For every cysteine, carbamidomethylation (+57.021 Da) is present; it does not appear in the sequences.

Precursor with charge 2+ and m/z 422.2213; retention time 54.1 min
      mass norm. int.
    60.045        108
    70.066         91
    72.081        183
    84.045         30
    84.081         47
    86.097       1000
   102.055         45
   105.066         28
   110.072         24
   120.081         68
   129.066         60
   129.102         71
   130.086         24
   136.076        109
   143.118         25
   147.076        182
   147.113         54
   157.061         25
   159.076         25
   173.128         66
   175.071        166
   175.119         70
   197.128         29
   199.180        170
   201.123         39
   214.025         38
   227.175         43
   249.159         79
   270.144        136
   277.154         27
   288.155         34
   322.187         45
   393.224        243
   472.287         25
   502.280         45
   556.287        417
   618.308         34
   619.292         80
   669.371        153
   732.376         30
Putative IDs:
1. SSLYAFR	0.99
PTMs: none | Molecular formula: C39H58N10O11 | Calculated monoisotopic mass: 842.4287 Da | Mass error: -0.7 ppm | Share of listed intensity explained: 71% | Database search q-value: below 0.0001 | From protein: Enhancer of mRNA-decapping protein 4 (CNAG_04954, J9VR72) | Location: 625-631 | Organism: Cryptococcus neoformans | Measured neutral mass: 842.428 Da
What each peak is:
60.045,a1
86.097,immonium L/I
120.081,immonium F
136.076,immonium Y
147.076,a2
157.061,b2-H2O
173.128,internal SL-CO
175.071,b2
175.119,y1
201.123,internal SL
249.159,internal LY-CO
270.144,b3-H2O
277.154,internal LY
288.155,b3
322.187,y2
393.224,y3
556.287,y4
669.371,y5

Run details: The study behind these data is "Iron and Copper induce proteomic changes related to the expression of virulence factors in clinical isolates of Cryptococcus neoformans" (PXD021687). Taxonomy: Cryptococcus neoformans VNI. Digestion was done with trypsin. Spectra from Q Exactive HF.